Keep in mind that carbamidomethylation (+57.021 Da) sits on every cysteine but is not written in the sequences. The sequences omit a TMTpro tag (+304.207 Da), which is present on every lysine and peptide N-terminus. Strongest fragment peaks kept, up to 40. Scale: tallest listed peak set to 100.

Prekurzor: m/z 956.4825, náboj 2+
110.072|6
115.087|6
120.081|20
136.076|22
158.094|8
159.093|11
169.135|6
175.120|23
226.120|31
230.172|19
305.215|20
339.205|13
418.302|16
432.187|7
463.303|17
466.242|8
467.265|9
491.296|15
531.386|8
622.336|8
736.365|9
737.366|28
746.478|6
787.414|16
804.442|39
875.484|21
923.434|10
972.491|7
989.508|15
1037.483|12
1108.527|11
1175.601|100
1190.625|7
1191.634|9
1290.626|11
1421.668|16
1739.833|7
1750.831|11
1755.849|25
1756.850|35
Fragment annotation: 175.120 y1, 466.242 y3, 804.442 y6, 875.484 y7, 989.508 y8, 1175.601 y9, 1290.626 y10, 1421.668 y11, 491.296 b1, 622.336 b2, 737.366 b3, 923.434 b4, 1037.483 b5, 1108.527 b6, 158.094 y1-NH3, 787.414 y6-NH3, 972.491 y8-NH3, 463.303 a1, 226.120 internal PQ, 339.205 internal PQI, 467.265 internal PQIQ, 136.076 immonium Y, 159.093 immonium W, 305.215 tag ion
Possible identities:
1. WMDWNAPQIQYR (near certain, 99%)
Molecular formula: C82[13C]7H127N21[15N]2O22S; Error: +4.3 ppm; Explained intensity: 71%; Organism: Mus musculus; Neutral mass: 1910.950 Da; Stretches of unproven order: P7-I9, Q10-Y11

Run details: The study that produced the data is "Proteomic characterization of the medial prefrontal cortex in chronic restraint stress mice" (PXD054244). Biological source: Mus musculus. The peptides result from digestion with trypsin. Tandem mass spectra were obtained on Orbitrap Fusion Lumos.